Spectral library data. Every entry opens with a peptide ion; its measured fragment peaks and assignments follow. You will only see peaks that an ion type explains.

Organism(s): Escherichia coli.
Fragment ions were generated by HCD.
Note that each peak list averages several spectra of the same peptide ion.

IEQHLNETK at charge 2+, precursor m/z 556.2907
picco 101.07: 35 imm Q; picco 110.07: 37 imm H; picco 129.10: 69 y1-H2O; picco 130.09: 44 y1-NH3; picco 147.11: 60 y1
picco 215.14: 100 a2; picco 243.13: 39 b2; picco 248.16: 82 y2; picco 353.18: 15 b3-H2O; picco 371.20: 31 b3
picco 377.16: 20 int EQH-H2O; picco 395.17: 25 int EQH; picco 426.22: 38 y7-H2O++; picco 426.72: 45 y7-NH3++; picco 490.74: 51 y8-H2O++
picco 491.25: 53 y4; picco 499.75: 19 y8++; picco 508.25: 30 b4; picco 604.33: 61 y5; picco 741.39: 79 y6
picco 851.44: 23 y7-H2O; picco 852.42: 44 y7-NH3; picco 864.42: 21 b7; picco 869.45: 44 y7; picco 998.50: 40 y8
Confidence in the match: 99%

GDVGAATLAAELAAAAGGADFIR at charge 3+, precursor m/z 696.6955
picco 102.06: 5 imm E; picco 115.09: 7 int AA-CO; picco 120.08: 10 imm F; picco 143.08: 14 int AA; picco 173.06: 3 b2
picco 175.12: 16 y1; picco 185.13: 5 int LA; picco 214.12: 7 int AAA; picco 215.14: 4 int TL; picco 228.13: 4 int VGA
picco 244.09: 5 int GAD; picco 244.13: 4 a3; picco 256.17: 3 int LAA; picco 301.11: 7 int GGAD; picco 329.14: 5 b4
picco 372.19: 6 a5; picco 400.18: 14 b5; picco 435.27: 16 y3; picco 471.22: 10 b6; picco 550.30: 9 y4
picco 554.25: 4 b7-H2O; picco 572.26: 4 b7; picco 621.34: 7 y5; picco 667.34: 7 b8-H2O; picco 668.34: 3 b8-H2O 13C
picco 678.36: 31 y6; picco 685.35: 6 b8; picco 735.38: 100 y7; picco 738.38: 5 b9-H2O; picco 756.39: 6 b9
picco 806.41: 59 y8; picco 827.42: 4 b10; picco 877.45: 35 y9; picco 938.46: 6 b11-H2O; picco 948.49: 26 y10
picco 956.47: 13 b11; picco 1019.53: 17 y11; picco 1069.55: 5 b12; picco 1132.62: 4 y12; picco 1133.61: 5 y12 13C
Confidence in the match: 99%

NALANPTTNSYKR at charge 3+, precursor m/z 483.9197
picco 136.08: 100 imm Y; picco 158.09: 72 a2; picco 175.12: 90 y1; picco 186.09: 55 b2; picco 282.14: 22 b3-NH3
picco 283.14: 23 int ANP; picco 299.17: 98 b3; picco 342.22: 15 a4; picco 353.18: 15 b4-NH3; picco 370.21: 51 b4
picco 375.70: 14 y6-H2O++; picco 435.23: 14 y7++; picco 553.31: 14 y4; picco 667.35: 32 y5; picco 768.40: 72 y6
picco 869.45: 51 y7; picco 966.50: 21 y8
Confidence in the match: 99%